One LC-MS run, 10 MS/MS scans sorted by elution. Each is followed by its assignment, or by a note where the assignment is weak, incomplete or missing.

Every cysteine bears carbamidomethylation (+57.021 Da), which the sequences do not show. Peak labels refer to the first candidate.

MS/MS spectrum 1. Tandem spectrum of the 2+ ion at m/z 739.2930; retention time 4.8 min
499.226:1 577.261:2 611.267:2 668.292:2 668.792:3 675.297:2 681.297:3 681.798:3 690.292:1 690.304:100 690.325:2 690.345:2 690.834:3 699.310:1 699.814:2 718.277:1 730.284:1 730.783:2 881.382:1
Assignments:
499.226: b5-H3PO4+
611.267: y10-H3PO4++
690.304: precursor-H3PO4++
730.284: precursor-H2O++
730.783: precursor-NH3++
881.382: y7+
Shortlist:
1. TGS(+79.97)RDCSTQTER | low

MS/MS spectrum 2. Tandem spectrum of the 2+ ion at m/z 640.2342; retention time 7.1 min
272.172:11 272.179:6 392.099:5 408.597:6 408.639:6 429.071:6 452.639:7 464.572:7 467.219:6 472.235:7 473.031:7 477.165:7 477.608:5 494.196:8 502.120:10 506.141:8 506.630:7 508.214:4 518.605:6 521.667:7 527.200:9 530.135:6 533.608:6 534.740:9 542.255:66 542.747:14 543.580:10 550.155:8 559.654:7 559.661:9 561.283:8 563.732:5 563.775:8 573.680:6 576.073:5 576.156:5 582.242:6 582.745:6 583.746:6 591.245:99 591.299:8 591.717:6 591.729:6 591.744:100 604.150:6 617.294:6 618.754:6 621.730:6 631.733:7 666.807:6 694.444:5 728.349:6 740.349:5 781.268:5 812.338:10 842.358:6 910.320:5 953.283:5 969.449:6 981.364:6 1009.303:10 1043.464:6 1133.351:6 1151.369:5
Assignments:
272.172: y2+
527.200: y9-H3PO4++
591.245: precursor-H3PO4++
617.294: y5+
631.733: precursor-NH3++
781.268: b7-H3PO4+
910.320: b8-H3PO4+
1133.351: y9-H2O+
1151.369: y9+
Shortlist:
1. KEAS(+79.97)S(+79.97)SEEPR | medium
2. KEAS(+79.97)SS(+79.97)EEPR | very low

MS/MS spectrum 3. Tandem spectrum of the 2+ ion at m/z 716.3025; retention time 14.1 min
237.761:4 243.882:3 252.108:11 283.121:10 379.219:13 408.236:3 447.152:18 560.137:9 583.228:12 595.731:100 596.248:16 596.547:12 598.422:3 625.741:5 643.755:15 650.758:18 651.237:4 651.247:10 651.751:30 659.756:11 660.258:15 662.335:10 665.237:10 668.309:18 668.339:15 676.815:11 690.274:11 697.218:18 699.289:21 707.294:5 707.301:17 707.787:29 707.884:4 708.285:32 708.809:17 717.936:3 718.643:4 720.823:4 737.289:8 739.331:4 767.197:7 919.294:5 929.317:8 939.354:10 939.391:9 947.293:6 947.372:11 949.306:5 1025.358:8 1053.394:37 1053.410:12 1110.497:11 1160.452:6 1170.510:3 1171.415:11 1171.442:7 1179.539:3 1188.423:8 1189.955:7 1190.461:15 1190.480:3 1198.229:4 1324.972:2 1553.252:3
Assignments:
560.137: internal-NSDY(+79.97)
595.731: y9++
650.758: y10-H2O++
651.247: y10-NH3++
659.756: y10++
660.258: y10++ isotope
707.294: precursor-H2O++
707.787: precursor-NH3++
708.285: precursor-NH3++ isotope
737.289: y5+
939.354: y7+
1025.358: b8+
1053.394: y8+
1171.415: b9-NH3+
1188.423: b9+
1190.461: y9+
Shortlist:
1. IQHNSDY(+79.97)SYPK | medium
2. IQHNSDYSY(+79.97)PK | very low

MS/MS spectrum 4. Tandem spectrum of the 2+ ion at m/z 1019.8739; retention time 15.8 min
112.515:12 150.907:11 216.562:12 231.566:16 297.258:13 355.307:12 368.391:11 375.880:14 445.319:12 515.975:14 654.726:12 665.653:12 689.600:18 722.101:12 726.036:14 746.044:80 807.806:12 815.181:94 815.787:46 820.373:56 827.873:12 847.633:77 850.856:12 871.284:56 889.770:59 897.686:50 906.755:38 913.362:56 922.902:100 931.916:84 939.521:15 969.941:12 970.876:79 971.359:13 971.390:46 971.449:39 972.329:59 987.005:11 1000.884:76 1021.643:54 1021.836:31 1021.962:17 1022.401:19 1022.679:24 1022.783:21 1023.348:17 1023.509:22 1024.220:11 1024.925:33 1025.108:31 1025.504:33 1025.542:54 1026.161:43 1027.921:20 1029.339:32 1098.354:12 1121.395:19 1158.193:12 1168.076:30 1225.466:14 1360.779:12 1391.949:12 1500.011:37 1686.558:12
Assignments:
871.284: b7+
970.876: precursor-H3PO4++
1121.395: b9+
1225.466: y10+
Shortlist:
1. DDY(+79.97)PSRGYSDRDGY(+79.97)GR | very low
2. DDY(+79.97)PSRGYS(+79.97)DRDGYGR | very low
3. DDYPS(+79.97)RGYSDRDGY(+79.97)GR | very low
4. DDYPSRGYS(+79.97)DRDGY(+79.97)GR | very low

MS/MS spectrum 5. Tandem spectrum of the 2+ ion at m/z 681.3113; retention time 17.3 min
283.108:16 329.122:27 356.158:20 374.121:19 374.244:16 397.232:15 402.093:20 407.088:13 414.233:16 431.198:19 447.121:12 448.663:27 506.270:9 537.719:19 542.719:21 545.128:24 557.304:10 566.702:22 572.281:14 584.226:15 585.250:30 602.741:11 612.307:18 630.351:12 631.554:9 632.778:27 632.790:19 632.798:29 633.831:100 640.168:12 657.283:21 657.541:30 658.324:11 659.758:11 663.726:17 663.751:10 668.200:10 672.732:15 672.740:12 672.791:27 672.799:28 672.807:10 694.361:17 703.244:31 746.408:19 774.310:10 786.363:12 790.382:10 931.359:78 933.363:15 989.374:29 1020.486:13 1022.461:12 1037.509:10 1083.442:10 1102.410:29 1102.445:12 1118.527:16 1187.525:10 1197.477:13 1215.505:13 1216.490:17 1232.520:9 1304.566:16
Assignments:
374.244: y3+
414.233: y4-NH3+
542.719: b9-H2O++
672.799: precursor-NH3++
703.244: b5+
746.408: y7+
931.359: b7+
1102.410: b9+
1197.477: b10-H2O+
1215.505: b10+
Shortlist:
1. RSY(+79.97)ESVEGNIK | high
Modifications: phosphorylation on Y3 | Order taken from the database: R1-E4, V6-E7

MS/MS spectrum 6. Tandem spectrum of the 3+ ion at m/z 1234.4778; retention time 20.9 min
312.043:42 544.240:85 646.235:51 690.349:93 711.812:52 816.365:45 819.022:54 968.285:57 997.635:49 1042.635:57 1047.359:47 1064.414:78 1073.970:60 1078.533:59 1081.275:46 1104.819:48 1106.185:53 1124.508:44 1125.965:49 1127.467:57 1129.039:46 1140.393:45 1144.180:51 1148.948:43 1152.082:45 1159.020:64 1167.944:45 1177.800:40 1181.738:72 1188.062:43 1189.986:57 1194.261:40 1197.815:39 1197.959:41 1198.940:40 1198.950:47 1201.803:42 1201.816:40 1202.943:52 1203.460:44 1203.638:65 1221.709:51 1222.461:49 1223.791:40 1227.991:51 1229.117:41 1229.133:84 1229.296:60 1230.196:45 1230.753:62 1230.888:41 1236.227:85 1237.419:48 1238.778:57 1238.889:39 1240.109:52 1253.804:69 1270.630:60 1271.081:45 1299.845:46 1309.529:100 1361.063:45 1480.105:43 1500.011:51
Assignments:
544.240: b6+
690.349: y7+
711.812: y14++
1047.359: b19++
1140.393: b21++
1201.816: precursor-H3PO4+++
1309.529: y13+
Shortlist:
1. KEGGGDSSAS(+79.97)S(+79.97)PTEEEQEQGEIGACSDEGTAQEGK | very low
2. KEGGGDSS(+79.97)ASS(+79.97)PTEEEQEQGEIGACSDEGTAQEGK | very low
3. KEGGGDS(+79.97)SASS(+79.97)PTEEEQEQGEIGACSDEGTAQEGK | very low

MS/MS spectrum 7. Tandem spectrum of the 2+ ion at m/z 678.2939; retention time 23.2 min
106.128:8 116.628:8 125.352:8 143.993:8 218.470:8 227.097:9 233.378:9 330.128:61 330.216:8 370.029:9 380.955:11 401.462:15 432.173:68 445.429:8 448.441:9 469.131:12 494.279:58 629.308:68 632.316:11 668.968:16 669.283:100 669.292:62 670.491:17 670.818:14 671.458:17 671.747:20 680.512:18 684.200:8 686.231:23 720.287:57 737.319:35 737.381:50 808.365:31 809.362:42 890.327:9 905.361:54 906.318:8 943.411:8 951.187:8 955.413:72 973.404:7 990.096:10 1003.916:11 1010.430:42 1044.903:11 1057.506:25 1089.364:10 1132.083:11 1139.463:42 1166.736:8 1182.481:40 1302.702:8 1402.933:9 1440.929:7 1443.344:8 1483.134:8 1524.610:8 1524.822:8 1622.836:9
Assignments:
330.128: b3+
629.308: precursor-H3PO4++
669.283: precursor-H2O++
720.287: y4-NH3+
737.319: y4+
808.365: y5+
955.413: y6+
Shortlist:
1. EAEAFAYY(+79.97)RR | low
2. EAEAFAY(+79.97)YRR | low

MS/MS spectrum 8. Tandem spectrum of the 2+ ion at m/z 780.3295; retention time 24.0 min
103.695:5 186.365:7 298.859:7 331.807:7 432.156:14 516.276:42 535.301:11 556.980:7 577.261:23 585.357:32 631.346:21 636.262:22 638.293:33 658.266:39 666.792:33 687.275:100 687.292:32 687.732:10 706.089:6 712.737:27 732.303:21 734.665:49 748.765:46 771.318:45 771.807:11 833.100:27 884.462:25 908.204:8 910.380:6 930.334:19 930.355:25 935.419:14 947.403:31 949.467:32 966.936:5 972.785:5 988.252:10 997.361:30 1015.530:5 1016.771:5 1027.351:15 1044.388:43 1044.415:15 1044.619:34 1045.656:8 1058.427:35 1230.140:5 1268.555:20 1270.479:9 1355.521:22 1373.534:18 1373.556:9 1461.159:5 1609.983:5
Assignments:
516.276: b5+
638.293: y12-H3PO4++
687.275: y12++
771.318: precursor-H2O++
771.807: precursor-NH3++
930.355: y8+
947.403: b9+
1027.351: y9-NH3+
1044.388: y9+
1058.427: b10-H2O+
1355.521: y12-H2O+
1373.556: y12+
Shortlist:
1. SVSEINSDDELS(+79.97)GK | fairly high
Modifications: phosphorylation on S12 | Order taken from the database: S1-V2, S3-I5, S7-D9, E10-K14

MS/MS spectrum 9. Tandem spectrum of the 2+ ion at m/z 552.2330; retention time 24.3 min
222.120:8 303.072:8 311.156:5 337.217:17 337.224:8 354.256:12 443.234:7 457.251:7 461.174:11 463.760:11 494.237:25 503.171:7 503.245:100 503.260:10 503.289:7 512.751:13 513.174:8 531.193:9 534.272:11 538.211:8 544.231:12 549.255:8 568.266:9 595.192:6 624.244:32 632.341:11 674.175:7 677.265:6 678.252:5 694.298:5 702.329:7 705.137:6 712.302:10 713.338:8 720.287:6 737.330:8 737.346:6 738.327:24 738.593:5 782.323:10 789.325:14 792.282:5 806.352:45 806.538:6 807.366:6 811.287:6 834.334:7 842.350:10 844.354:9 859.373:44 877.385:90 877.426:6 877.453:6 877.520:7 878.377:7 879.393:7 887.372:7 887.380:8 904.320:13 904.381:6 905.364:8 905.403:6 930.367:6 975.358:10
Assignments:
503.245: precursor-H3PO4++
624.244: y4+
712.302: b6-H3PO4+
720.287: y5-NH3+
737.330: y5+
792.282: b6-H2O+
806.352: y6-H3PO4+
859.373: b7-H3PO4+
877.385: y7-H3PO4+
904.320: y6+
975.358: y7+
Shortlist:
1. KAS(+79.97)ISY(+79.97)FK | fairly high
2. KAS(+79.97)IS(+79.97)YFK | very low
Modifications: phosphorylation on S3 and phosphorylation on Y6 | Order taken from the database: S5-K8

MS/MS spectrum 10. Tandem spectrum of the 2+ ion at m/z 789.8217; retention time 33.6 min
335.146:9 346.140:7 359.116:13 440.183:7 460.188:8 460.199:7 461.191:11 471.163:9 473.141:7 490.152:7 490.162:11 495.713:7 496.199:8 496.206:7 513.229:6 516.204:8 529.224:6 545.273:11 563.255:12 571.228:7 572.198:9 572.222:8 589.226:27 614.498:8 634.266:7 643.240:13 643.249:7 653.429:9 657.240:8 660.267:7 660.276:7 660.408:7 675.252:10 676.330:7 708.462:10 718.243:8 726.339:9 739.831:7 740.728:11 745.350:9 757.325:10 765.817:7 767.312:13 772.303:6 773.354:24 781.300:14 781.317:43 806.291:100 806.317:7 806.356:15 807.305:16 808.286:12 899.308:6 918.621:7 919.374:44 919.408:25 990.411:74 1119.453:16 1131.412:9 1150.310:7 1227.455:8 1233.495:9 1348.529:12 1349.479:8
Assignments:
460.188: b5+
471.163: y3+
495.713: y8++
571.228: b6-H2O+
589.226: b6+
660.267: b7+
781.300: precursor-NH3++
919.374: y7+
990.411: y8+
1119.453: y9+
Shortlist:
1. GM(+15.99)PTGEAMVAFES(+79.97)R | fairly high
Modifications: oxidation on M2 and phosphorylation on S13 | Order taken from the database: G1-G5, M8-F11, E12-R14

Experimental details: Sample species: Homo sapiens. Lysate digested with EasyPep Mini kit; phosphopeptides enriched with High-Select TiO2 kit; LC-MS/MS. The sample: strain: HEK293T; material: cell lysate; extract: TiO2 phosphopeptide enrichment. Proteolysis: trypsin.